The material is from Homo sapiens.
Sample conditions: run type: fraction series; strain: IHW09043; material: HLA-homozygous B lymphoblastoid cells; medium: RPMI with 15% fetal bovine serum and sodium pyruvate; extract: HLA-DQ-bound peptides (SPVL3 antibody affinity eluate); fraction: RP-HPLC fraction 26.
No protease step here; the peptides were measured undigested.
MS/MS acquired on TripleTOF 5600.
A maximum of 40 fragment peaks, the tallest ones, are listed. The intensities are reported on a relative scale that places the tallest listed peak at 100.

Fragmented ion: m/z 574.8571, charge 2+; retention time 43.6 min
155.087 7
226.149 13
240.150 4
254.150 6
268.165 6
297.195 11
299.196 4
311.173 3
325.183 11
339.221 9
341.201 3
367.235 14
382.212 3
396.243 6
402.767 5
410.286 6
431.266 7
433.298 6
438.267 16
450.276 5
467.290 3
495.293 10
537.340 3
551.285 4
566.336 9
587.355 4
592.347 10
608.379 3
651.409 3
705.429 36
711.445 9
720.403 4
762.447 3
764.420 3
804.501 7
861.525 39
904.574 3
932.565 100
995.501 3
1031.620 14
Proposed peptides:
1) APGVIPGIVGAVV: good
Modifications: none | Chemical formula: C54H93N13O14 | Calculated monoisotopic mass: 1147.6965 Da | Explained intensity: 72% | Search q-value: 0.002 | From protein: CD99 antigen (CD99, P14209) | Location: 123-135 | Taxon: Homo sapiens | Neutral mass: 1147.700 Da
Fragment matches: int(PGV) at 254.150; int(IPG) at 268.165; a4 at 297.195; b4 at 325.183; int(PGVI) at 367.235; b5 at 438.267; int(PGIVGA) at 495.293; prec-NH3^2 at 566.336; b7 at 592.347; b8 at 705.429; y8 at 711.445; b9 at 804.501; b10 at 861.525; b11 at 932.565; b12 at 1031.620